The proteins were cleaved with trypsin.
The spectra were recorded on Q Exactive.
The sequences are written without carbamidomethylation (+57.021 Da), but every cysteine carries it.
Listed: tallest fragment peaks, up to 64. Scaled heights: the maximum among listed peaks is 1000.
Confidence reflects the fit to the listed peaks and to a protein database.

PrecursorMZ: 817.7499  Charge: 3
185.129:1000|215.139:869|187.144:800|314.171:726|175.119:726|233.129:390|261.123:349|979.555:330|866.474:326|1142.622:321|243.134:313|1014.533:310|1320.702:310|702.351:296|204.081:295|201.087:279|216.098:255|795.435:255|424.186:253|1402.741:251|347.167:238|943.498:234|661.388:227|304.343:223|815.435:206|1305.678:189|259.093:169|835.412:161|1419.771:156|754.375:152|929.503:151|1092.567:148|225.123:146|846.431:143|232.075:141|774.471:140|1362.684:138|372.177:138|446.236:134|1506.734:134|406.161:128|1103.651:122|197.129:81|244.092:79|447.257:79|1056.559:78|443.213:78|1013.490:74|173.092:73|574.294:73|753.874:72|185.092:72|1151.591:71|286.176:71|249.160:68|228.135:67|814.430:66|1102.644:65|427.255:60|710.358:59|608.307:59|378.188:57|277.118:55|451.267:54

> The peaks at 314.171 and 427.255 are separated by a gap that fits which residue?
The step is 113.084; leucine or isoleucine (L/I) has residue mass 113.084 and matches it.

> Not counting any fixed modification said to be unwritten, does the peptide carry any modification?
No, there is none to report.

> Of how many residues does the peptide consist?
Peptide length = 22 residues.

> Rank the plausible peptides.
{"LAELEEFISGPNHAQIQQVGDR": "99%"}

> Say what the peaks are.
| m/z | ion |
|---|---|
| 175.119 | y1 |
| 185.129 | b2 |
| 286.176 | a3 |
| 314.171 | b3 |
| 347.167 | y3 |
| 372.177 | int ELE |
| 406.161 | int EEF |
| 427.255 | b4 |
| 443.213 | int AELE |
| 446.236 | y4 |
| 574.294 | y5 |
| 702.351 | y6 |
| 710.358 | y13++ |
| 753.874 | y14++ |
| 815.435 | y7 |
| 943.498 | y8 |
| 1014.533 | y9 |
| 1151.591 | y10 |
| 1362.684 | y12 |
| 1506.734 | y14 |

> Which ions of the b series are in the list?
b2, b3 and b4.

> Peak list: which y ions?
y1, y3, y4, y5, y6, y7, y8, y9, y10, y12, y13 and y14.